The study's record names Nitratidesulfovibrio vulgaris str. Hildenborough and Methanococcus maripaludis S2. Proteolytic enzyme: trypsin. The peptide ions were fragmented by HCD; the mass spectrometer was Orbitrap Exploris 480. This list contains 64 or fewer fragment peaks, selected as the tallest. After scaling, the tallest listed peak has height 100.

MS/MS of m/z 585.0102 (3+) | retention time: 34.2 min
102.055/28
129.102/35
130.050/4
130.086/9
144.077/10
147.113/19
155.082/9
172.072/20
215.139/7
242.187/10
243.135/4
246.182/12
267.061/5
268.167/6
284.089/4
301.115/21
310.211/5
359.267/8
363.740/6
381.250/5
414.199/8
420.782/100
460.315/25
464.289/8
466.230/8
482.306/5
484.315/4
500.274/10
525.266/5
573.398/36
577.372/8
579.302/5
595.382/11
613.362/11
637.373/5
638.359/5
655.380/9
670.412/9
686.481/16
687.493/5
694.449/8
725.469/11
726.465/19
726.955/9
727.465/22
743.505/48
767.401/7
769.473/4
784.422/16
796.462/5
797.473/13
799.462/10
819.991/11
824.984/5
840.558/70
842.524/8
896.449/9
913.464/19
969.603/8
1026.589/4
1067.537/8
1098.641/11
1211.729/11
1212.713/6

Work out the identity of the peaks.
147.113  y1
246.182  y2
359.267  y3
460.315  y4
573.398  y5
686.481  y6
743.505  y7
840.558  y8
420.782  y8²⁺
969.603  y9
1098.641  y10
1211.729  y11
670.412  y12²⁺
726.955  y13²⁺
819.991  y15²⁺
172.072  b2
301.115  b3
414.199  b4
655.380  b6
784.422  b7
913.464  b8
1067.537  b10
129.102  y1-H2O
130.086  y1-NH3
363.740  y7-NH3²⁺
284.089  b3-NH3
525.266  b5-NH3
637.373  b6-H2O
638.359  b6-NH3
767.401  b7-NH3
144.077  a2
155.082  internal PG
215.139  internal LT
242.187  internal LK
243.135  internal EL
268.167  internal PGL
381.250  internal PGLL
484.315  internal ELKI
500.274  internal KIEE
595.382  internal PGLLTL
102.055  imm E

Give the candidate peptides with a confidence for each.
NGELKIEEPGLLTLVK
Match probability: 99%